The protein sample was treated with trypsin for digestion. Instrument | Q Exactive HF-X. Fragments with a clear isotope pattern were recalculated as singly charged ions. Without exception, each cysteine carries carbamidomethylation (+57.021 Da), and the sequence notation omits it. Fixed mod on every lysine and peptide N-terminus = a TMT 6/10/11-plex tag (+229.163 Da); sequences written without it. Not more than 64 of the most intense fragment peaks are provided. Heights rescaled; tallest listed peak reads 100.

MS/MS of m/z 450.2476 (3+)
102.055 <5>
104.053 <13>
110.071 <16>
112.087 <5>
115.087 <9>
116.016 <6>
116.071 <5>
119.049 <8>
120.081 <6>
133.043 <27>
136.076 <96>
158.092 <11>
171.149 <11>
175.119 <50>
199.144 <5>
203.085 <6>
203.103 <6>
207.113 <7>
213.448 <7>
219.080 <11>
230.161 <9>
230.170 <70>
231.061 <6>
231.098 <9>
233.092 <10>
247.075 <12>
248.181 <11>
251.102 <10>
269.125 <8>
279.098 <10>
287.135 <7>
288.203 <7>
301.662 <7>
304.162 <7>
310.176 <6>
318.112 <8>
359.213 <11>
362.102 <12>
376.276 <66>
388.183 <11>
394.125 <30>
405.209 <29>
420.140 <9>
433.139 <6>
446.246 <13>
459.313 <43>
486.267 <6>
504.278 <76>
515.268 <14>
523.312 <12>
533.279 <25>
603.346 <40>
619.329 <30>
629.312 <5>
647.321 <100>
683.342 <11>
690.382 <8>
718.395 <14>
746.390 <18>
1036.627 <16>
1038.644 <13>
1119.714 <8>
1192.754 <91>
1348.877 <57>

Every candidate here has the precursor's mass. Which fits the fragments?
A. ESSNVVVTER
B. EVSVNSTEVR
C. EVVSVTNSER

A

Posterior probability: 99%
Annotated peaks: 647.321 = b4, 504.278 = y4, 230.170 = whole tag, 175.119 = y1, 603.346 = y5, 619.329 = a4, 405.209 = y3, 533.279 = b3, 746.390 = b5, 515.268 = b3-H2O, 718.395 = a5, 446.246 = b2, 158.092 = y1-NH3, 359.213 = b1, 388.183 = y3-NH3, 287.135 = y2-NH3, 304.162 = y2, 486.267 = y4-H2O, 102.055 = immonium E, 112.087 = immonium R-NH3, 629.312 = b4-H2O